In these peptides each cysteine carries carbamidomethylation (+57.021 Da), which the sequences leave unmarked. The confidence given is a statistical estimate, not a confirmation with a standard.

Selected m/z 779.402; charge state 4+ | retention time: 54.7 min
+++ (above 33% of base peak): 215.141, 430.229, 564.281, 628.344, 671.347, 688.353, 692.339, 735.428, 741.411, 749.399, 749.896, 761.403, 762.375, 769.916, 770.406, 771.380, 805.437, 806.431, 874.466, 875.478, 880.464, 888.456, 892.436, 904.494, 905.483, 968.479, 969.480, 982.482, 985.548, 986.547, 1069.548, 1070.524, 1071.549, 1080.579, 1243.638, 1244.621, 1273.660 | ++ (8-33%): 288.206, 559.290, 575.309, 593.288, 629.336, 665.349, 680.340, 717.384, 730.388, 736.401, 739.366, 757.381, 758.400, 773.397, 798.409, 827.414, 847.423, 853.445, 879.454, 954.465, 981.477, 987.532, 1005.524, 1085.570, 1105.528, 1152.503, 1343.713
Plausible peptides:
1) YTLPPGVDPTQVSSSLSPEGTLTVEAPM[Oxidation]PK (tentative)
Fragment annotation:
m/z 559.29: y5+
m/z 629.34: b6+
m/z 888.46: y8+
m/z 1085.57: y10-NH3+
m/z 1243.64: y24++

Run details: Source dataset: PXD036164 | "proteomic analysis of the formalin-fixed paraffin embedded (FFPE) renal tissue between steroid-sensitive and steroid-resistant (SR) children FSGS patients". Biological source: Homo sapiens. Experimental condition: material: kidney biopsy, formalin-fixed paraffin-embedded; clinical group: focal segmental glomerulosclerosis (children). Digest: trypsin. Instrument: Q Exactive HF (fragmentation by HCD).